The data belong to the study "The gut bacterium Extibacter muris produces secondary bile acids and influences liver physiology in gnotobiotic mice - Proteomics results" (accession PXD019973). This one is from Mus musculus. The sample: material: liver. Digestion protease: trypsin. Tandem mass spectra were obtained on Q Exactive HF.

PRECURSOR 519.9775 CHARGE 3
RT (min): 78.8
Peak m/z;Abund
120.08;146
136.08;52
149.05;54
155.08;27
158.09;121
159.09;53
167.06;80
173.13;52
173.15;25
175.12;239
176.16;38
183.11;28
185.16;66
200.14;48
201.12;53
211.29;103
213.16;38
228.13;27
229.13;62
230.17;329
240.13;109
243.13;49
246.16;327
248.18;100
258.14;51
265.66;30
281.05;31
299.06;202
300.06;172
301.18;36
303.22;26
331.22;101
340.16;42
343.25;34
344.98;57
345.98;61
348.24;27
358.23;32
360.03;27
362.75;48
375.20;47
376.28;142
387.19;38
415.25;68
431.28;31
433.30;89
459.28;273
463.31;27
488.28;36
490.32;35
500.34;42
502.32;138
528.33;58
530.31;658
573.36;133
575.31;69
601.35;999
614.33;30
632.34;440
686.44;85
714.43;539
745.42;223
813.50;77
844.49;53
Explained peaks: 175.12: y1 +R; 246.16: y2 +A; 375.20: y3 +E; 488.28: y4 +L; 575.31: y5 +S; 632.34: y6 +G; 745.42: y7 +L; 844.49: y8 +V; 331.22: b1 +[TMT6plex]-T; 459.28: b2 +Q; 530.31: b3 +A; 601.35: b4 +A; 714.43: b5 +L; 813.50: b6 +V; 158.09: y1-NH3; 229.13: y2-NH3; 614.33: y6-H2O; 303.22: a1; 431.28: a2; 502.32: a3; 573.36: a4; 686.44: a5; 173.13: internal SL-CO; 183.11: internal SL-H2O; 185.16: internal LV-CO; 201.12: internal SL; 213.16: internal LV; 240.13: internal LGS-H2O; 243.13: internal LE; 258.14: internal LGS; 387.19: internal GSLE; 230.17: tag ion
Top hit: [TMT6plex]-TQAALVLGSLEAR
Confidence: 99%
Mods: a TMT 6/10/11-plex tag on the N-terminus
Elemental formula: C65[13C]4H121N18[15N]O21
Error: +1.1 ppm
Protein: Formimidoyltransferase-cyclodeaminase (Ftcd, Q91XD4)
Residues: 527-539
Organism: Mus musculus
Measured neutral mass: 1556.911 Da